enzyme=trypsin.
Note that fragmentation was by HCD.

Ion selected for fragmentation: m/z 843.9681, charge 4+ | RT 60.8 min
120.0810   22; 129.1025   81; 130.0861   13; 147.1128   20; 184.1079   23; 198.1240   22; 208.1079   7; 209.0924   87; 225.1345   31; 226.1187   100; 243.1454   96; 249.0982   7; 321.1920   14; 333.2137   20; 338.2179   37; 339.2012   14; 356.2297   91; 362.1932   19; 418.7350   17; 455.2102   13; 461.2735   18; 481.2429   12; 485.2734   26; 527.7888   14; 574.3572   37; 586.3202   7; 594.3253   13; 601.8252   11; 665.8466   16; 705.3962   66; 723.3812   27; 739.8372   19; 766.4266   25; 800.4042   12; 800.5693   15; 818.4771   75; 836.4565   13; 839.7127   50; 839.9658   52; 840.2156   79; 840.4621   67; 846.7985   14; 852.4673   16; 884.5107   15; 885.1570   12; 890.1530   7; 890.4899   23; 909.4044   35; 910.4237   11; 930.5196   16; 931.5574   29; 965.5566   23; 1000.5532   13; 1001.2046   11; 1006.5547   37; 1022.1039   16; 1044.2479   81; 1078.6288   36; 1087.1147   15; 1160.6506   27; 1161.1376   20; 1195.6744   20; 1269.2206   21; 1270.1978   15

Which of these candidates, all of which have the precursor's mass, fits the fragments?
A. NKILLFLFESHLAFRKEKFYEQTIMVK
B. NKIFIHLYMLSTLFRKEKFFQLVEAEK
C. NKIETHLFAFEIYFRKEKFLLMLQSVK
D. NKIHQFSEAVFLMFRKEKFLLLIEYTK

C, that is, NKIETHLFAFEIYFRKEKFLLMLQSVK. A count of matched b and y ions gives 6 for A, 7 for B, 26 for C and 6 for D.

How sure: 99%
Ion assignments: {"120.0810": "F immonium", "129.1025": "y1-H2O", "130.0861": "y1-NH3", "147.1128": "y1", "225.1345": "b2-H2O", "226.1187": "b2-NH3", "243.1454": "b2", "333.2137": "y3", "338.2179": "b3-H2O", "339.2012": "b3-NH3", "356.2297": "b3", "362.1932": "b6 2+", "418.7350": "b7 2+", "461.2735": "y4", "481.2429": "IETH internal", "485.2734": "b4", "527.7888": "b9 2+", "574.3572": "y5", "586.3202": "b5", "665.8466": "b11 2+", "705.3962": "y6", "723.3812": "b6", "818.4771": "y7", "836.4565": "b7", "839.7127": "parent-NH3 4+", "839.9658": "parent-NH3 4+ isotope", "840.2156": "parent-NH3 4+ 2nd isotope", "840.4621": "parent-NH3 4+ 3rd isotope", "852.4673": "b20 3+", "890.1530": "b21 3+", "931.5574": "y8", "965.5566": "y15 2+", "1006.5547": "y24 3+", "1022.1039": "y16 2+", "1044.2479": "y25 3+", "1078.6288": "y9", "1195.6744": "y19 2+", "1269.2206": "y20 2+"}